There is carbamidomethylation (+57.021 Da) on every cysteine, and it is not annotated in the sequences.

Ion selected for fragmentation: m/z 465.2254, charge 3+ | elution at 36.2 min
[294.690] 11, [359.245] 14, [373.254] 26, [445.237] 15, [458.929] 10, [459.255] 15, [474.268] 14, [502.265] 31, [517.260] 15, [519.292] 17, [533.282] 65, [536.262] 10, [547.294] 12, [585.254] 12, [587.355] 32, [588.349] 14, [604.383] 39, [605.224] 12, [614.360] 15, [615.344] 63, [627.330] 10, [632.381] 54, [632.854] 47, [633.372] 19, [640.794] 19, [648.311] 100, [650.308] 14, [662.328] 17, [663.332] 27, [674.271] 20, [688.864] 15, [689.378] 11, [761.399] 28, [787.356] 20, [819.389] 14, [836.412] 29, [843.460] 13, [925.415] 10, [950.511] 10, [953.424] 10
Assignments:
| m/z | ion |
|---|---|
| 674.271 | y6 |
| 787.356 | y7 +L |
| 640.794 | y11 2+ |
Match: LENIHLAGQMMH
Certainty: 0.55
Observed mass: 1392.654 Da

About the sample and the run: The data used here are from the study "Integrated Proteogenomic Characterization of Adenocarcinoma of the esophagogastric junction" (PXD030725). The sample was prepared from Homo sapiens. Proteomic and phosphoproteomic profiling of esophagogastric junction adenocarcinoma tumors and paired normal adjacent tissues from patients. The design supports tumor versus normal adjacent tissue comparisons and comparison of proteomic subtypes among tumors. Experimental condition: material: esophagogastric junction tissue. The digesting enzyme was trypsin. Recorded on autoflex.